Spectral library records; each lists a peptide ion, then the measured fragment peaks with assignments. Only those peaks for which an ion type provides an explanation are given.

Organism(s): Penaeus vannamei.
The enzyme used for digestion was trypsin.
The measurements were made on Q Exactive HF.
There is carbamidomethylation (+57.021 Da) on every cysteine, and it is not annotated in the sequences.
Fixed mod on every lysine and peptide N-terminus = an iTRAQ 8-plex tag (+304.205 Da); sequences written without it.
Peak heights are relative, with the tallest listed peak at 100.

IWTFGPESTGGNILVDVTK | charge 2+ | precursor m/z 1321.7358
155.082 2 <int. GP>
159.091 2 <imm(W)>
227.102 4 <int. PE>
284.124 3 <int. GPE>
305.210 28 <cleaved tag>
314.136 1 <int. PES>
328.185 2 <int. LVD>
390.299 16 <a1>
418.293 100 <b1>
431.193 2 <int. FGPE>
451.315 29 <y1>
552.363 26 <y2>
576.377 13 <a2>
604.373 28 <b2>
651.432 25 <y3>
677.423 3 <a3>
687.410 15 <b3-H2O>
705.422 20 <b3>
766.459 16 <y4>
824.497 7 <a4>
834.480 7 <b4-H2O>
852.489 15 <b4>
865.527 8 <y5>
891.504 1 <b5-H2O>
909.513 14 <b5>
978.613 10 <y6>
1091.695 2 <y7>
1135.611 7 <b7>
1222.637 3 <b8>
1305.670 2 <b9-H2O>
1312.735 1 <parent-H2O++>
1319.789 4 <y10>
1323.677 3 <b9>
1507.856 2 <y12>
1551.790 5 <b12>
1664.859 2 <b13>
1733.962 3 <y14>
1777.925 2 <b14>
1877.014 1 <b15>
1938.037 2 <y16>
1992.044 1 <b16>
Confidence: 99%

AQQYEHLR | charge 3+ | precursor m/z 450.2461
101.071 47 <imm(Q)>
102.055 7 <imm(E)>
110.072 100 <imm(H)>
136.076 51 <imm(Y)>
175.120 47 <y1>
213.136 13 <y3++>
288.204 13 <y2>
348.252 7 <a1>
376.248 81 <b1>
425.263 29 <y3>
504.307 28 <b2>
536.299 7 <y4-H2O>
554.305 30 <y4>
632.368 11 <b3>
717.368 32 <y5>
828.399 12 <y6-NH3>
845.427 10 <y6>
Confidence: 99%